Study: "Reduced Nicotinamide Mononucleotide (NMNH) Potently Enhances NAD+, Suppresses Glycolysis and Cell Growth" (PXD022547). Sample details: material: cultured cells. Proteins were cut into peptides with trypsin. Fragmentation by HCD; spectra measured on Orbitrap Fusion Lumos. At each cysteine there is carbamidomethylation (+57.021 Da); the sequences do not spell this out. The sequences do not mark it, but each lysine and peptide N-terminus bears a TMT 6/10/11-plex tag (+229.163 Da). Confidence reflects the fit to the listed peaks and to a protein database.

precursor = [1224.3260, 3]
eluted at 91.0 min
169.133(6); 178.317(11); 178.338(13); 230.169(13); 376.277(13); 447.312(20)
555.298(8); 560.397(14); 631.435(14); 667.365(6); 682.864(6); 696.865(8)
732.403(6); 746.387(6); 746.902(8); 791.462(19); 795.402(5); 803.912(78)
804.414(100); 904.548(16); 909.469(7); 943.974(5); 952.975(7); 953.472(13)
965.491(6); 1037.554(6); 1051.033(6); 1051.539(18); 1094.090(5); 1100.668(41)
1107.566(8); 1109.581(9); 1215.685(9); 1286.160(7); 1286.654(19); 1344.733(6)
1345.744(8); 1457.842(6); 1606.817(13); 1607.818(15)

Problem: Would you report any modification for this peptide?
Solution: No, there is none to report.

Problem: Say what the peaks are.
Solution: 376.277 -> y1, 447.312 -> y2, 560.397 -> y3, 631.435 -> y4, 791.462 -> y5, 904.548 -> y6, 1100.668 -> y8, 1215.685 -> y9, 1344.733 -> y10, 1457.842 -> y11, 1109.581 -> b8, 555.298 -> b8 2+, 696.865 -> b10 2+, 746.387 -> b11 2+, 1606.817 -> b12, 803.912 -> b12 2+, 909.469 -> b14 2+, 952.975 -> b15 2+, 1051.033 -> b17 2+, 1107.566 -> b18 2+, 1286.160 -> b21 2+, 795.402 -> b12-NH3 2+, 943.974 -> b15-H2O 2+, 667.365 -> internal PVLLED, 230.169 -> cleaved tag, 804.414 -> b12 2+ M+1, 953.472 -> b15 2+ M+1, 1286.654 -> b21 2+ M+1, 1345.744 -> y10 M+1, 1607.818 -> b12 M+1

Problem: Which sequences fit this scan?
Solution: ALGSHREEPWVDPNSPVLLEDPVLCALAK (prob. 99%)

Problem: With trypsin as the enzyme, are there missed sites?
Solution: Cleavage did not occur after R6; the total is 1.

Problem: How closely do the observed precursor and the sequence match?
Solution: Referenced to the computed m/z of 1224.3271, the error is -0.9 ppm.